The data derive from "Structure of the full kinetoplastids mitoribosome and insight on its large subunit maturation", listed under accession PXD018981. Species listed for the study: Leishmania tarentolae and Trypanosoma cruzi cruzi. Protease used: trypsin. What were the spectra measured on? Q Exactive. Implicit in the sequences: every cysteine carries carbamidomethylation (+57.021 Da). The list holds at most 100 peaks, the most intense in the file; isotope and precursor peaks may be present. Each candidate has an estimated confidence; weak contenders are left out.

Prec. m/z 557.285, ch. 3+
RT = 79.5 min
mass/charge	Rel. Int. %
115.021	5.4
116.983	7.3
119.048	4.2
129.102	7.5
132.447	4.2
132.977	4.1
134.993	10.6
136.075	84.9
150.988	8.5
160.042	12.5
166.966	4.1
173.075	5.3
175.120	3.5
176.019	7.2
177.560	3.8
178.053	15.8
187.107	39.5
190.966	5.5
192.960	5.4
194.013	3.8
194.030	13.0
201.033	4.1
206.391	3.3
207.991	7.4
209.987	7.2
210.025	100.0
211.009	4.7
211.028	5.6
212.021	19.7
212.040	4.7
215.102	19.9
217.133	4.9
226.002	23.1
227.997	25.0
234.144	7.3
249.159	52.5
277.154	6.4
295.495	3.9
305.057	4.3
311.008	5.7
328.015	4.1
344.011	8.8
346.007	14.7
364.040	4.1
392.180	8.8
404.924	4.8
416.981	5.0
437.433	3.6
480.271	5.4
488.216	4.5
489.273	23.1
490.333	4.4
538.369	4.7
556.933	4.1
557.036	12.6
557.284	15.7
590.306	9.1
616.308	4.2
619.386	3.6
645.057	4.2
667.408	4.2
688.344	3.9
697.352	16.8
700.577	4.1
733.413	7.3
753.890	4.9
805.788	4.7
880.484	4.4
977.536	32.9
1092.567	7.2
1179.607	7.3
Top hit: YIDVSDPFNEKKSK
Certainty: high
Other candidates: -
Modifications: none | Theoretical neutral mass: 1668.8359 Da | Share of listed intensity explained: 39% | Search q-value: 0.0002 | Order not shown by the fragments: N9-E10, S13-K14
Marked peaks: 129.102 -> y1-H2O | 136.075 -> Imm-Y | 234.144 -> y2 | 249.159 -> a2 | 277.154 -> b2 | 392.180 -> b3 | 480.271 -> y8-H2O 2+ | 488.216 -> internal PFNE | 489.273 -> y8 2+ | 490.333 -> y4 | 557.284 -> prec 3+ | 590.306 -> y10 2+ | 616.308 -> internal PFNEK | 688.344 -> y12-H2O 2+ | 697.352 -> y12 2+ | 733.413 -> y6 | 753.890 -> y13 2+ | 880.484 -> y7 | 977.536 -> y8 | 1092.567 -> y9 | 1179.607 -> y10